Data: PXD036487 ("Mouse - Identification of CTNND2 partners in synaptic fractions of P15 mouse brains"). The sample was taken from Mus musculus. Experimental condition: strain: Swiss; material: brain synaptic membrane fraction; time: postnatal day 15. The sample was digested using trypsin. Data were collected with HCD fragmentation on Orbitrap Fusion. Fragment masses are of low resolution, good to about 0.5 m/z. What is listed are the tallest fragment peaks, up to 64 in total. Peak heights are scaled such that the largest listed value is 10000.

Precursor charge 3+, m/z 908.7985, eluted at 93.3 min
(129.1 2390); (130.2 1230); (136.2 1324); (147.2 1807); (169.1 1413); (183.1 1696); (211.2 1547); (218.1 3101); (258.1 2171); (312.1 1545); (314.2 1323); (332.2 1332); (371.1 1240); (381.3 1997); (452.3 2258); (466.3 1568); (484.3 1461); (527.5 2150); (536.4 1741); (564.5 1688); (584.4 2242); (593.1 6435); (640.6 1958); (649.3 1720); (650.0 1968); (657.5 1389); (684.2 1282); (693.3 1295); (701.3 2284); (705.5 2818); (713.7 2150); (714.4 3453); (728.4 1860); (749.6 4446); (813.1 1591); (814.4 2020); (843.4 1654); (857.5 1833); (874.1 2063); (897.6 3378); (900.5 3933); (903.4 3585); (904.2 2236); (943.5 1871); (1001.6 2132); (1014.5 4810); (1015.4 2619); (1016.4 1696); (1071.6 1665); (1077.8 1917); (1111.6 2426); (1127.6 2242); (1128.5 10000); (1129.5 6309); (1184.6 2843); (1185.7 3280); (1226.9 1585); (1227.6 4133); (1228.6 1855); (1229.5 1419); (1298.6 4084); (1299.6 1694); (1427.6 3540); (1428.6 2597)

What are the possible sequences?
QEIIKTTEQLIEAVNNGDFEAYAK - firm

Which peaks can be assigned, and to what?
129.1 y1-H2O | 136.2 imm(Y) | 147.2 y1 | 218.1 y2 | 258.1 b2 | 371.1 b3 | 381.3 y3 | 452.3 y4 | 466.3 b4-H2O | 484.3 b4 | 536.4 b9++ | 593.1 b10++ | 650.0 y12++ | 728.4 y6 | 749.6 b13++ | 814.4 b7 | 843.4 y7 | 900.5 y8 | 943.5 b8 | 1014.5 y9 | 1015.4 y9 iso1 | 1071.6 b9 | 1128.5 y10 | 1129.5 y10 iso1 | 1184.6 b10 | 1227.6 y11 | 1228.6 y11 iso1 | 1298.6 y12 or y23++ | 1427.6 y13 | 1428.6 y13 iso1